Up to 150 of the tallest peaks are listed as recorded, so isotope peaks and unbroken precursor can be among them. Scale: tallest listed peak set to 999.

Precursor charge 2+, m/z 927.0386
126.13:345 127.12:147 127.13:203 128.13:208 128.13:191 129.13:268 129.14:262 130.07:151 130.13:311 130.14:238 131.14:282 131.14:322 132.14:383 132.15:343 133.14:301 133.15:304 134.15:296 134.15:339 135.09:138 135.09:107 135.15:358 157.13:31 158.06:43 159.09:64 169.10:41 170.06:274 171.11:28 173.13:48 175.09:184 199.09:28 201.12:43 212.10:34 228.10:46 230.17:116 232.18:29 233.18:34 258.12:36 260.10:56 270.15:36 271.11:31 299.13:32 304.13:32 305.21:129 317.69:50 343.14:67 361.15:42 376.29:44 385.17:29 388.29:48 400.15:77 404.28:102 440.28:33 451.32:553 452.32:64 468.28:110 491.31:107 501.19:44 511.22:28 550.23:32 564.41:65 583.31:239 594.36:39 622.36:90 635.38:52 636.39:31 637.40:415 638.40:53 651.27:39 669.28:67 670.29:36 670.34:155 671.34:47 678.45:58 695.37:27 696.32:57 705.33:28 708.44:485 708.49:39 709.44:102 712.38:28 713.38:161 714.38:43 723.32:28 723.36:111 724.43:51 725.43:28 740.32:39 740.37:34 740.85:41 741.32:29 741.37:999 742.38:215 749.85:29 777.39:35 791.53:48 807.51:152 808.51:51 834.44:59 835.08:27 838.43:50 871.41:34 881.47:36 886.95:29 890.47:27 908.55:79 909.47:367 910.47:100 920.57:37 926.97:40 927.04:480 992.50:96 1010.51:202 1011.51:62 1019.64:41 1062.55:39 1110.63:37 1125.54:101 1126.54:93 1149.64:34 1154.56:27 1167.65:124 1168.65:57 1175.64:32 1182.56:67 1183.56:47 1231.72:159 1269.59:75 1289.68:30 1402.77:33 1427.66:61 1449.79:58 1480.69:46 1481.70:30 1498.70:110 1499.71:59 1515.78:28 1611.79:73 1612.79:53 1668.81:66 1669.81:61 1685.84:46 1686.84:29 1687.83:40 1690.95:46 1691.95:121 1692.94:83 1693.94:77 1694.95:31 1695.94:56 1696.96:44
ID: (+304.21)-VSMPDVELNLK(+304.21) (99%)
Elemental formula: C70[13C]14H143N15[15N]4O24S; Monoisotopic mass: 1852.0625 Da; Matched intensity: 45%; From protein: AHNAK nucleoprotein (Ahnak, E9Q616); Species: Mus musculus
What each peak is:
reporter ion 126.13
reporter ion 127.12
reporter ion 127.13
reporter ion 128.13
reporter ion 128.13
reporter ion 129.13
reporter ion 129.14
reporter ion 130.13
reporter ion 130.14
reporter ion 131.14
reporter ion 131.14
reporter ion 132.14
reporter ion 132.15
reporter ion 133.14
reporter ion 133.15
reporter ion 134.15
reporter ion 134.15
reporter ion 135.15
whole tag 305.21
a1 376.29
b1 404.28
y1 451.32
y1 iso1 452.32
b2 491.31
y2 564.41
a3 594.36
b3 622.36
y3 678.45
y4 791.53
b5 834.44
y5 920.57
prec(2+) 927.04
y6 1019.64
b7 1062.55
b8 1175.64
y8 1231.72
b9 1289.68
b10 1402.77
y10 1449.79

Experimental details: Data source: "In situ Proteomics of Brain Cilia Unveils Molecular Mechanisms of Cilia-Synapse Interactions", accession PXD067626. This sample is of Mus musculus origin. Proximity biotinylation with an Arl13b-TurboID knock-in mouse was used to map the proteome of primary cilia in brain and compare it with kidney cilia. Streptavidin-enriched biotinylated proteins from TurboID and control tissues were quantified by multiplexed TMTpro proteomics after high-pH fractionation. Experimental condition: extract: streptavidin-enriched biotinylated proteins; fraction: fraction 7. The sample was digested using trypsin. Fragment ions were generated by HCD.